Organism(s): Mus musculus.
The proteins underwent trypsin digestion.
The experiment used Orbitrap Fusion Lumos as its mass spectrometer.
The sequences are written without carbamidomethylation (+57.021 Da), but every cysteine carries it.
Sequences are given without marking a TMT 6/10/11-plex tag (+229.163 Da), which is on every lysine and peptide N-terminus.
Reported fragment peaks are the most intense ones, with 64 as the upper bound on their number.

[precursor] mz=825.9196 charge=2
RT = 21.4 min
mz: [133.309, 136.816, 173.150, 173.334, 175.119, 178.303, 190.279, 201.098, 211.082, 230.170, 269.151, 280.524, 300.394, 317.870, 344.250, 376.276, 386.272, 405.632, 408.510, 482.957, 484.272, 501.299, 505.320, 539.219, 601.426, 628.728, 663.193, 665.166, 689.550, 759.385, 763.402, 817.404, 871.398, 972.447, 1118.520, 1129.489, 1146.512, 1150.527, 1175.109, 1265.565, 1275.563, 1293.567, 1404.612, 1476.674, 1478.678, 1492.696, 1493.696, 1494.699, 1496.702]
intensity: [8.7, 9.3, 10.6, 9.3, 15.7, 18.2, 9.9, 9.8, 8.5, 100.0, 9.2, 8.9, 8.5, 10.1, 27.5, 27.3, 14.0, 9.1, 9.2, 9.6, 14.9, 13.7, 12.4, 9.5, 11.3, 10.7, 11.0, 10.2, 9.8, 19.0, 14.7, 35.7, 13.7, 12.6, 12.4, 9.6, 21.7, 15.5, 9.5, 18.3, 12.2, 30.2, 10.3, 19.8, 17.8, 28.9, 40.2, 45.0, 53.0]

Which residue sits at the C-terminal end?
Lysine (K)

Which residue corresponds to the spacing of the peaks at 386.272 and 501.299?
The gap amounts to 115.027; the matching residue is aspartate (D) at residue mass 115.027.

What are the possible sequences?
RDEEEEEEK [99%]

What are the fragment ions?
376.276,y(1)
505.320,y(2)
763.402,y(4)
1150.527,y(7)
1265.565,y(8)
386.272,b(1)
501.299,b(2)
759.385,b(4)
1146.512,b(7)
1275.563,b(8)
484.272,b(2)-NH3
871.398,b(5)-NH3
1129.489,b(7)-NH3
1118.520,a(7)
817.404,parent-NH3 2+
230.170,intact tag

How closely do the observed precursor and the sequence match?
The expected m/z is 825.9148, making the error +5.8 ppm.

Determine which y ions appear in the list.
y1, y2, y4, y7 and y8.

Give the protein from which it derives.
Calnexin (Canx, P35564), residues 538 to 546.

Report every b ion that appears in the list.
b1, b2, b4, b7 and b8.